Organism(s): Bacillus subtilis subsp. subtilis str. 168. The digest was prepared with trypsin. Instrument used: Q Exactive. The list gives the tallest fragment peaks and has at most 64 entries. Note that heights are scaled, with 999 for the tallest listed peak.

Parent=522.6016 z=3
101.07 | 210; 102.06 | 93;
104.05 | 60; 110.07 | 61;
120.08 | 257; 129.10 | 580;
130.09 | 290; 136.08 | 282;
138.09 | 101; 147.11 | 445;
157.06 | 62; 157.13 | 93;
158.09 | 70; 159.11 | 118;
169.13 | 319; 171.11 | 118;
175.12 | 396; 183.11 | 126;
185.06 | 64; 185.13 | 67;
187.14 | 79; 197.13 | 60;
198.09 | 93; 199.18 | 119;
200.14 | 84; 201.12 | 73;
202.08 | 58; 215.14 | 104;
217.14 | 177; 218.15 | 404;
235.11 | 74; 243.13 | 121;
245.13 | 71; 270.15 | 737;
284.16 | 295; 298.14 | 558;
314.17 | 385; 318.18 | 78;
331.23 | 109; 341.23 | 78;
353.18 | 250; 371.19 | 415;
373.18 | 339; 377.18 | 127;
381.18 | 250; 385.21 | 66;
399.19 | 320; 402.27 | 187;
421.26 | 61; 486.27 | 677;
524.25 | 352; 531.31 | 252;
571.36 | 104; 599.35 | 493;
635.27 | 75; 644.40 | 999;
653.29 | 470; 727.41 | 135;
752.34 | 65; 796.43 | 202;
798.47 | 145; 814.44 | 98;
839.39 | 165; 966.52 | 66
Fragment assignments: {"175.12": "y1 +R", "377.18": "y3 +SD", "524.25": "y4 +F", "653.29": "y5 +E", "839.39": "y7 +SV", "373.18": "b3 +RTD", "486.27": "b4 +L", "599.35": "b5 +I", "727.41": "b6 +Q", "814.44": "b7 +S", "158.09": "y1-NH3", "635.27": "y5-H2O", "796.43": "b7-H2O", "571.36": "a5", "101.07": "Imm-Q", "102.06": "Imm-E", "120.08": "Imm-F"}
Match: RTDLIQSVEFSDR (secure, 99%)
Mods: none
Chemical formula: C66H108N20O24
Precursor mass error: -1.0 ppm
Intensity explained: 31%
Backbone bonds with an ion: 9 of 12
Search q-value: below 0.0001
Protein match: Uncharacterized protein YnbB (ynbB, P94479)
Residues: 320-332
Taxon: Bacillus subtilis
Observed mass: 1564.783 Da
Order taken from the database: R1-D3, S11-D12